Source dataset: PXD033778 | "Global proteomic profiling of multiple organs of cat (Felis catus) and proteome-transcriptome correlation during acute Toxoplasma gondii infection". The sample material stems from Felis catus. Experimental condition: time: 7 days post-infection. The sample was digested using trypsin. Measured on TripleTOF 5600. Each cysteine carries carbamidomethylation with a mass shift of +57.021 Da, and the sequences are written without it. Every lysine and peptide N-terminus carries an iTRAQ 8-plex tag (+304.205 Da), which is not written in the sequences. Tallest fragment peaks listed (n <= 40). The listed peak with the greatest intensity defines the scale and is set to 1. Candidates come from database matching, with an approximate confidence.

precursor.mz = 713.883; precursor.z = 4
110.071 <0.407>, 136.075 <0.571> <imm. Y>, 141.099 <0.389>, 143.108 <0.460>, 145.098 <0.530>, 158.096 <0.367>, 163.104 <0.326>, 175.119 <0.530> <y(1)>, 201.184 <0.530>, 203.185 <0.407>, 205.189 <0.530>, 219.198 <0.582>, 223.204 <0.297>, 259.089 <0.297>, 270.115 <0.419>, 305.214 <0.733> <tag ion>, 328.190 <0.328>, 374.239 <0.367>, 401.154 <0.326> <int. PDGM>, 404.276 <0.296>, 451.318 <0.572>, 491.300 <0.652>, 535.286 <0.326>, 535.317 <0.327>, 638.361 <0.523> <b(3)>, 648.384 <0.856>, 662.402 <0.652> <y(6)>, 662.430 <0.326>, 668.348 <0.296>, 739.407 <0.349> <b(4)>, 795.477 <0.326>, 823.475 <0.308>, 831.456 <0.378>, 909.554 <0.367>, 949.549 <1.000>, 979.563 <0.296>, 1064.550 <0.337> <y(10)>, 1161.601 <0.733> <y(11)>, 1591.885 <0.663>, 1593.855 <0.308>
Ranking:
  SVM(+15.99)TEEYKVPDGMVGFIIGR (fairly high, 90%)
Modifications: oxidation on M3
Molecular formula: C113[13C]14H206N30[15N]2O37S2
Calculated mass: 2851.5073 Da
Intensity explained: 26%
Protein's organism: Felis catus
Order not shown by the fragments: S1-M3, E5-V9, D11-V14, G15-G19